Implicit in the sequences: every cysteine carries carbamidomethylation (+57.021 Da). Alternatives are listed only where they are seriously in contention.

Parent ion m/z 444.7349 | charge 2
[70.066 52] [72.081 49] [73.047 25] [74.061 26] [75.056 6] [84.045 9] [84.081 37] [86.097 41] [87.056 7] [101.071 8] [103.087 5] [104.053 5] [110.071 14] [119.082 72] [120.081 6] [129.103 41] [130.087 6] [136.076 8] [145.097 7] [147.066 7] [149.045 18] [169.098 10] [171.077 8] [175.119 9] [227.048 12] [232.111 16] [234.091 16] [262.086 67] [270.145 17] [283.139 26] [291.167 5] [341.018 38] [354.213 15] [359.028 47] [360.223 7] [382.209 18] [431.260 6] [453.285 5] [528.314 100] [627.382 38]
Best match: TCVPANVK 99%
Elemental formula: C37H65N11O12S
Monoisotopic mass: 887.4535 Da
Mass error: +2.0 ppm
Bonds covered: 4 of 7
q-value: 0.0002
Protein: PTS system sorbose subfamily IIB component (ANACAC_02670, B0MGF9)
Protein positions: 52-59
Neutral mass: 887.455 Da
Order not shown by the fragments: T1-C2, N6-K8
Annotation: 360.223: y3 | 431.260: y4 | 528.314: y5 | 627.382: y6 | 262.086: b2 | 129.103: y1-H2O | 130.087: y1-NH3 | 74.061: a1 | 234.091: a2 | 169.098: internal-PA | 283.139: internal-PAN | 382.209: internal-VPAN | 70.066: imm. P | 72.081: imm. V | 84.081: imm. K-NH3 | 87.056: imm. N

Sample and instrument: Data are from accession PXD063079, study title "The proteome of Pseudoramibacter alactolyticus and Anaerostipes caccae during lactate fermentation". Organisms in this study: Anaerostipes caccae and Pseudoramibacter alactolyticus. Sample details: material: cells; time: mid-exponential phase. Proteins were digested with trypsin. The measurements used Q Exactive as the mass spectrometer and HCD for fragmentation.